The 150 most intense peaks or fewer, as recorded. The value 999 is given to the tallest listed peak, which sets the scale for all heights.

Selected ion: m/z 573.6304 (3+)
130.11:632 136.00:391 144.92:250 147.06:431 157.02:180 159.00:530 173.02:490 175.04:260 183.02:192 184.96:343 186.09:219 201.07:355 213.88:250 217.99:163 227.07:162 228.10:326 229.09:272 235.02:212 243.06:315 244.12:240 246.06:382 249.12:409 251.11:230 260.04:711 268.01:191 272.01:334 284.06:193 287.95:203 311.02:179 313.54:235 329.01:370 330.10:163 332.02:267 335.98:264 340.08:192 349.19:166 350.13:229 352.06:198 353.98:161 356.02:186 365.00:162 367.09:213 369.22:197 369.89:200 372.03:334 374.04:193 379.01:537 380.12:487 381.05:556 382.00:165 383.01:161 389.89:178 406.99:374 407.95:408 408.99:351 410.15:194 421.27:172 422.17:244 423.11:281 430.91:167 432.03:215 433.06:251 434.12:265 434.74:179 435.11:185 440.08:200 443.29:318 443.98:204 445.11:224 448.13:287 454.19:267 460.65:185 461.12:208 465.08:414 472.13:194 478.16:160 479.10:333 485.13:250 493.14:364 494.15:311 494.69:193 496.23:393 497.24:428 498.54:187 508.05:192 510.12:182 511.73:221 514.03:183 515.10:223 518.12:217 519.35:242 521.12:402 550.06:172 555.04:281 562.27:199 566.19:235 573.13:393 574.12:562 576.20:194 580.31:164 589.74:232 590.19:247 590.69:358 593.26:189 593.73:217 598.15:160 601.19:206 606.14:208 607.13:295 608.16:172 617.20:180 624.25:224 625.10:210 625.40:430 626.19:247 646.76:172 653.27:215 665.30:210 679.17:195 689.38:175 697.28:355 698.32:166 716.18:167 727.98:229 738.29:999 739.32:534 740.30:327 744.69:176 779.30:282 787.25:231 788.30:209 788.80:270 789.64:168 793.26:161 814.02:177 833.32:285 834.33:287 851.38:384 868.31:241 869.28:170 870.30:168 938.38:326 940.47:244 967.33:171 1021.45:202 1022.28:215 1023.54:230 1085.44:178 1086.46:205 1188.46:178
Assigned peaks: 738.29 y6, 739.32 y6 iso1, 159.00 immonium W, 147.06 y1, 625.40 y5, 496.23 y4, 851.38 y7, 246.06 y2 or b3, 329.01 b4-H2O, 228.10 y2-H2O, 938.38 y8, 144.92 b2, 868.31 b8, 515.10 b5-H2O, 593.73 y10 2+, 434.74 b8 2+, 1085.44 y9, 869.28 b8 iso1, 217.99 a3
Sequence: SGTTWTM[Oxidation]SILEHLVK (confidence 0.99)
Modified residues: oxidation on M7 | Calculated monoisotopic mass: 1717.8709 Da | Precursor error: -0.9 ppm | Share of listed intensity explained: 17% | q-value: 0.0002 | Protein's organism: Trichodesmium erythraeum | Observed mass: 1717.869 Da

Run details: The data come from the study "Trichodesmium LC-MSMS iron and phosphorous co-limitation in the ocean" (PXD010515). Origin (species): Trichodesmium erythraeum IMS101. Conditions of this sample: strain: IMS101. Protein digestion was performed with trypsin. Instrument used: Orbitrap Fusion. Fragment m/z values are accurate only to about 0.5.